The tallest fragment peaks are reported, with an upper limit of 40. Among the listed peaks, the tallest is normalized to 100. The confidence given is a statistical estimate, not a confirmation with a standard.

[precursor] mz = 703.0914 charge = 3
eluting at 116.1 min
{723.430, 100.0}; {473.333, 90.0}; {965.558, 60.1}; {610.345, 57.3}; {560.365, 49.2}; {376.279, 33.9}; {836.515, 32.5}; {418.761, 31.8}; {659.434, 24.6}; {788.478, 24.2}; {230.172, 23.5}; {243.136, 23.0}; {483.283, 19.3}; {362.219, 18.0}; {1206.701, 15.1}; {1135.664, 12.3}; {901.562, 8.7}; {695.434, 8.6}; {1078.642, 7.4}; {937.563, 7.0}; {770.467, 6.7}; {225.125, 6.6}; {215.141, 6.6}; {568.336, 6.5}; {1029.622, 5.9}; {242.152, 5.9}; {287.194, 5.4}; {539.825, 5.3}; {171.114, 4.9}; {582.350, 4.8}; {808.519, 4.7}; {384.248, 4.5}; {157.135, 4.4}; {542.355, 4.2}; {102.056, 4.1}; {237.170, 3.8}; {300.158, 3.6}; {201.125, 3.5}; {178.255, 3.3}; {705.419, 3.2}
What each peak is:
y1 +K(tmt)	376.279
y2 +P	473.333
y2++	237.170
y3 +S	560.365
y4 +V	659.434
y5 +E	788.478
y6 +I	901.562
y8 +GA	1029.622
b1 +(tmt)-G	287.194
b2 +P	384.248
b4 +PE	610.345
b5 +L	723.430
b6 +L	836.515
b7 +E	965.558
b8 +L	1078.642
b9 +G	1135.664
b10 +A	1206.701
y3-H2O	542.355
y5-H2O	770.467
b5-H2O	705.419
a4	582.350
a5	695.434
a6	808.519
a7	937.563
internal-LG	171.114
internal-EL-CO	215.141
internal-EL-H2O	225.125
internal-LGA	242.152
internal-EL	243.136
internal-ELG	300.158
imm(E)	102.056
cleaved tag	230.172
Likeliest peptide: (tmt)-GPPELLELGAIEVSPK(tmt)
How sure: confident, 99%
Competing matches: -
Elemental formula: C91[13C]8H165N19[15N]2O28
Share of listed intensity explained: 88%
Bonds covered: 14 of 15
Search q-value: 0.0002
From protein: GCN5-related N-acetyltransferase (Dhaf_3046, B8G008)
Location: 83-98
Taxon: Desulfitobacterium hafniense
Observed mass: 2106.252 Da
Residues the ladder does not order: P3-E4

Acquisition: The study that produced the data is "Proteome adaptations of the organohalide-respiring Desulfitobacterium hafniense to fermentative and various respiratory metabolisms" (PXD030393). The sample comes from Desulfitobacterium hafniense DCB-2. Recorded for this sample: strain: DCB-2; material: cells; extract: OFF-Gel peptide fraction; fraction: 01. Cleavage enzyme: trypsin. Spectra from Orbitrap Fusion Lumos, fragmentation method HCD.